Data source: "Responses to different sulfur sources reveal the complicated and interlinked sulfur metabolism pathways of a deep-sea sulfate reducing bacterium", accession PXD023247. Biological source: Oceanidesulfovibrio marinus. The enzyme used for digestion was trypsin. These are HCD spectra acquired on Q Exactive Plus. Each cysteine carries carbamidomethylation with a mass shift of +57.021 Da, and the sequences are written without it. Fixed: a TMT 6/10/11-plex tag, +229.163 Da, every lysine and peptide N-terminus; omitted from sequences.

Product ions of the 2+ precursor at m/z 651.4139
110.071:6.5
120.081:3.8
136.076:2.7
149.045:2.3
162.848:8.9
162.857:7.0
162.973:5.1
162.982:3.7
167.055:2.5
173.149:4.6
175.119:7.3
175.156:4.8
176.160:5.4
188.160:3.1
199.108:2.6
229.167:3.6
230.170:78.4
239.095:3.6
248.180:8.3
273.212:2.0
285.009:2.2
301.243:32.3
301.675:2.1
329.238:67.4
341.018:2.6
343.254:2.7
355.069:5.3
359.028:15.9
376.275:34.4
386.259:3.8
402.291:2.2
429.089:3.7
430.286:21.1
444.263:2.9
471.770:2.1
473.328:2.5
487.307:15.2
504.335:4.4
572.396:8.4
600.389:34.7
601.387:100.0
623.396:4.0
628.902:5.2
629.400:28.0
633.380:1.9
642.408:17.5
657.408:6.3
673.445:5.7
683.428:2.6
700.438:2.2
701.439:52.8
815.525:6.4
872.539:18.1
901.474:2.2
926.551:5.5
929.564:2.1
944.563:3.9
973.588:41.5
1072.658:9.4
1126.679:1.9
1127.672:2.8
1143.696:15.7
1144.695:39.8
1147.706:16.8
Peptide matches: {"VTGLTPQK": "high"}
Molecular formula: C53[13C]8H106N12[15N]2O16
Calculated mass: 1300.8120 Da
Precursor error: +0.9 ppm
Matched intensity: 67%
From protein: Flavin reductase family protein (DQK91_03870, A0A6P1ZL31)
Position in protein: 94-101
Residues whose order the peaks leave open: none
What each peak is:
110.071:6.5 "?"
120.081:3.8 "?"
136.076:2.7 "?"
149.045:2.3 "?"
162.848:8.9 "?"
162.857:7.0 "?"
162.973:5.1 "?"
162.982:3.7 "?"
167.055:2.5 "?"
173.149:4.6 "?"
175.119:7.3 "?"
175.156:4.8 "?"
176.160:5.4 "?"
188.160:3.1 "?"
199.108:2.6 "int. TP"
229.167:3.6 "?"
230.170:78.4 "tag ion"
239.095:3.6 "?"
248.180:8.3 "?"
273.212:2.0 "?"
285.009:2.2 "?"
301.243:32.3 "a1"
301.675:2.1 "?"
329.238:67.4 "b1"
341.018:2.6 "?"
343.254:2.7 "?"
355.069:5.3 "?"
359.028:15.9 "?"
376.275:34.4 "y1"
386.259:3.8 "?"
402.291:2.2 "a2"
429.089:3.7 "?"
430.286:21.1 "b2"
444.263:2.9 "?"
471.770:2.1 "?"
473.328:2.5 "?"
487.307:15.2 "b3"
504.335:4.4 "y2"
572.396:8.4 "a4"
600.389:34.7 "b4"
601.387:100.0 "y3"
623.396:4.0 "?"
628.902:5.2 "?"
629.400:28.0 "?"
633.380:1.9 "?"
642.408:17.5 "p-H2O^2"
657.408:6.3 "?"
673.445:5.7 "a5"
683.428:2.6 "b5-H2O"
700.438:2.2 "?"
701.439:52.8 "b5"
815.525:6.4 "y5"
872.539:18.1 "y6"
901.474:2.2 "?"
926.551:5.5 "b7"
929.564:2.1 "?"
944.563:3.9 "?"
973.588:41.5 "y7"
1072.658:9.4 "?"
1126.679:1.9 "?"
1127.672:2.8 "?"
1143.696:15.7 "?"
1144.695:39.8 "?"
1147.706:16.8 "?"